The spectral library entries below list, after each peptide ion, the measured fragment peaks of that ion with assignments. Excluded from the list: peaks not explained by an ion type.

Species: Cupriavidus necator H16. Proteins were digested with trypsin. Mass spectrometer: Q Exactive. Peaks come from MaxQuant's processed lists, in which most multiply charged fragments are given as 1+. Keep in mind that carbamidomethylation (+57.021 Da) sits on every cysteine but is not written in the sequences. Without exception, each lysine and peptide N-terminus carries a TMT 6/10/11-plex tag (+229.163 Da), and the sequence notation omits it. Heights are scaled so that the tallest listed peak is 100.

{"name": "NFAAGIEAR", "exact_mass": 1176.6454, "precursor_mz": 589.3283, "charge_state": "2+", "mz": [112.088,120.082,158.094,175.120,229.131,230.172,246.158,344.215,562.321,633.359,687.384,690.379,803.465,932.509,1177.665], "intensity": [9,6,11,30,4,100,23,9,6,6,5,19,6,7,52], "assignment": ["immonium R-NH3","immonium F","y1-NH3","y1","y2-NH3","tag ion","y2","b1","b3","b4","y7","b5","b6","b7","prec"]}
Match confidence: 99%